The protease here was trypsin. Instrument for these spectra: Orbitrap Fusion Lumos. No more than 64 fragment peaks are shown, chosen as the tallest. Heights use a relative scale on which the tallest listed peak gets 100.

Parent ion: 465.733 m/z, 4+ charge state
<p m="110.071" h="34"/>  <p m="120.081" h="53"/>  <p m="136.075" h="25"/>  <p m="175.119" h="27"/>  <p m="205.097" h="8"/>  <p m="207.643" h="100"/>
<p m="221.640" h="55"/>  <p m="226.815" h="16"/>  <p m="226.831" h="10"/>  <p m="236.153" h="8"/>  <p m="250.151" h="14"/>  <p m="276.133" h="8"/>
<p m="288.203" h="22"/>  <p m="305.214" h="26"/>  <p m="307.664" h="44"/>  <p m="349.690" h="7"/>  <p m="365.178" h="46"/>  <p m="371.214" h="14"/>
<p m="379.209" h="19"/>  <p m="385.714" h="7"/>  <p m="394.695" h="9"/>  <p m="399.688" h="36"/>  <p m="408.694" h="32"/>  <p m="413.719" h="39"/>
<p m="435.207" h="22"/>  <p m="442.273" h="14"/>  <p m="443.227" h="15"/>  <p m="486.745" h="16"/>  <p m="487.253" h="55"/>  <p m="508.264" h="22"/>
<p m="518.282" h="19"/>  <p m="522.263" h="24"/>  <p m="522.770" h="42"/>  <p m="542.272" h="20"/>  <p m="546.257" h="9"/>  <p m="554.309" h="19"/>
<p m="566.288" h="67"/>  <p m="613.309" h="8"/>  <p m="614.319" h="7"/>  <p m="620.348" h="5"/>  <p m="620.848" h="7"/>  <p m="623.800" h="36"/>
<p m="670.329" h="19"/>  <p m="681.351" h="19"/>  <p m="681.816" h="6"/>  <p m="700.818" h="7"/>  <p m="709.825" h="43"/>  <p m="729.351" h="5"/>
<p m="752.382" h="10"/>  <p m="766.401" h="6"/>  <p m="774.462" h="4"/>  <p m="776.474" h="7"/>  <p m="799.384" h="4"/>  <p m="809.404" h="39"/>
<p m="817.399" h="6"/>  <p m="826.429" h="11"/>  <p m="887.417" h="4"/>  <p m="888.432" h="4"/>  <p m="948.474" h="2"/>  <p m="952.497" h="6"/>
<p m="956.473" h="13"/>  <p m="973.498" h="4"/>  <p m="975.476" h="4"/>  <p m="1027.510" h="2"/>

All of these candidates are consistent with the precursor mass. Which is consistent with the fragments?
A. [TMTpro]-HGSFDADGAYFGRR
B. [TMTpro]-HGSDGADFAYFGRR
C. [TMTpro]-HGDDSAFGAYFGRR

C: [TMTpro]-HGDDSAFGAYFGRR. Totals of matched b and y ions: 9 for A, 7 for B and 20 for C.

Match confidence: confident, 99%
Peak assignments: 566.288 is y10++, 221.640 is b1++, 487.253 is y8++, 120.081 is imm F, 365.178 is b4++, 307.664 is b3++, 709.825 is y13++, 522.770 is y9++, 413.719 is y7++, 809.404 is y7-NH3+, 399.688 is b5-H2O++, 623.800 is y11++, 110.071 is imm H, 408.694 is b5++, 175.119 is y1+, 305.214 is cleaved tag, 136.075 is imm Y, 435.207 is b6-H2O++, 518.282 is y4-NH3+, 681.351 is y5-NH3+, 442.273 is b1+, 250.151 is b2++, 371.214 is y3-NH3+, 956.473 is y8-NH3+, 826.429 is y7+, 752.382 is y6-NH3+, 546.257 is b8++, 276.133 is int AFG, 205.097 is int FG, 614.319 is b3+, 700.818 is y13-H2O++, 349.690 is y5++, 729.351 is b4+, 973.498 is y8+, 887.417 is b6+, 1027.510 is y9-NH3+